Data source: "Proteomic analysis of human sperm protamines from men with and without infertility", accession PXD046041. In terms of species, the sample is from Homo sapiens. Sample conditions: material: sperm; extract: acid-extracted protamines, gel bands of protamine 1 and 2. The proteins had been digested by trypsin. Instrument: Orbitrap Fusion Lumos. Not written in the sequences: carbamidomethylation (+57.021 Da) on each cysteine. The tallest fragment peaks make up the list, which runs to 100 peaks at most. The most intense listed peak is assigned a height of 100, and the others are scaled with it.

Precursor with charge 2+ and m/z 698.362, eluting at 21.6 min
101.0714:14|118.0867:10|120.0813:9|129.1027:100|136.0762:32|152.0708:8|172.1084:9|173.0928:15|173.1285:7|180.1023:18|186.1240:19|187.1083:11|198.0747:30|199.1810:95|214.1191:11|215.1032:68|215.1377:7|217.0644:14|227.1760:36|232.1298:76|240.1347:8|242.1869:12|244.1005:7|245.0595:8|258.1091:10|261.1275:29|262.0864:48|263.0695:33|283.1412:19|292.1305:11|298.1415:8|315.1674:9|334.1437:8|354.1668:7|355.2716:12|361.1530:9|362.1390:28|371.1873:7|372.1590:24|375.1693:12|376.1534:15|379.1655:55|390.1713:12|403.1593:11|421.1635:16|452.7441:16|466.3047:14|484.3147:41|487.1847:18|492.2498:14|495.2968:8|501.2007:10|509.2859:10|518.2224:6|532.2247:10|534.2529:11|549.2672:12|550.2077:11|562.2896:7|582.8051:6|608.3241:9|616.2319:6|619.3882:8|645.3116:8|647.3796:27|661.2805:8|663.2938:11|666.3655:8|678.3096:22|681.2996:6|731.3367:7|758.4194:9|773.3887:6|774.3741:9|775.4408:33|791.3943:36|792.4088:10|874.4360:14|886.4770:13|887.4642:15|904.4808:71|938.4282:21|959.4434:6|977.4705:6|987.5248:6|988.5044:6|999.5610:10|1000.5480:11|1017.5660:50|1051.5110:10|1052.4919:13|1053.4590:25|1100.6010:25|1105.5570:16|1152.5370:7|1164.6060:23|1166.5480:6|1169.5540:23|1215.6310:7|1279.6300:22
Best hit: LLKEYQELM(ox)NV
Probability: 99%
Not ruled out: none close
Monoisotopic mass: 1394.7116 Da
Matched intensity: 58%
Bond coverage: 9 of 10
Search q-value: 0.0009
Observed mass: 1394.709 Da
Peak identities: 118.09: y(1), 232.13: y(2), 379.17: y(3), 492.25: y(4), 1169.55: y(9), 227.18: b(2), 355.27: b(3), 484.31: b(4), 647.38: b(5), 775.44: b(6), 904.48: b(7), 452.74: b(7)^2, 1017.57: b(8), 509.29: b(8)^2, 1164.61: b(9), 582.81: b(9)^2, 214.12: y(2)-18, 215.10: y(2)-17, 315.17: y(3)-64, 361.15: y(3)-18, 362.14: y(3)-17, 731.34: y(6)-18, 1105.56: y(9)-64, 1152.54: y(9)-17, 466.30: b(4)-18, 886.48: b(7)-18, 999.56: b(8)-18, 1000.55: b(8)-17, 1100.60: b(9)-64, 199.18: a(2), 619.39: a(5), 666.37: precursor-64^2, 242.19: int LK, 258.11: int QE, 261.13: int LM(ox), 262.09: int M(ox)N, 292.13: int YQ, 372.16: int ELM(ox)-18, 375.17: int LM(ox)N, 390.17: int ELM(ox), 549.27: int KEYQ, 101.07: imm. Q, 136.08: imm. Y